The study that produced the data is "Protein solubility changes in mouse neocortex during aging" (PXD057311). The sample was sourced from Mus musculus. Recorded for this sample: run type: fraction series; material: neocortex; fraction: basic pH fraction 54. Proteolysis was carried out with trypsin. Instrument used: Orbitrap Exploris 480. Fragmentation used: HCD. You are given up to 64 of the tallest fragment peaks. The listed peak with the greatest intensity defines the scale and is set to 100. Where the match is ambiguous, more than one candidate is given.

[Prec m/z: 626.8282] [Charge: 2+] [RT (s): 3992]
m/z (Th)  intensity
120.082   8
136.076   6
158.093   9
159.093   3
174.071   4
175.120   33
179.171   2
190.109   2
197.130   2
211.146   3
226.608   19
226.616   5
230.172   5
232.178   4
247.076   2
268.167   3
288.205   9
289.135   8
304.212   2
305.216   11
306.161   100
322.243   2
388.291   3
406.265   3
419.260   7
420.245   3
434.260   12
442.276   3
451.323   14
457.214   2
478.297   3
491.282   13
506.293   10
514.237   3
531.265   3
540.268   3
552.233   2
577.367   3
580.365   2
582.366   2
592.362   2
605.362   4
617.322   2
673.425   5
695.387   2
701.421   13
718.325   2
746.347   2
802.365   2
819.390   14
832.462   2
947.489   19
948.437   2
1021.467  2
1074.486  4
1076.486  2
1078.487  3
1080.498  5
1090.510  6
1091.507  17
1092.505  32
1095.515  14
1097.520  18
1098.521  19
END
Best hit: [TMTpro]-EGPLMDMR (99%)
Error: +11.3 ppm
Explained intensity: 49%
Bonds covered: 6 of 7
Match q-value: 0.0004
From protein: WD repeat-containing protein 55 (Wdr55, Q9CX97)
Residues: 159-166
Protein's organism: Mus musculus
Measured neutral mass: 1251.642 Da
Interpreted peaks: 306.161: y(2); 175.120: y(1); 947.489: b(6); 819.390: y(7); 491.282: b(2); 701.421: b(4); 434.260: b(1); 305.216: whole tag; 158.093: y(1)-NH3; 289.135: y(2)-NH3; 673.425: a(4); 406.265: a(1); 211.146: internal PL; 268.167: internal GPL; 457.214: internal PLMD; 552.233: y(4); 832.462: b(5); 247.076: internal MD; 802.365: y(7)-NH3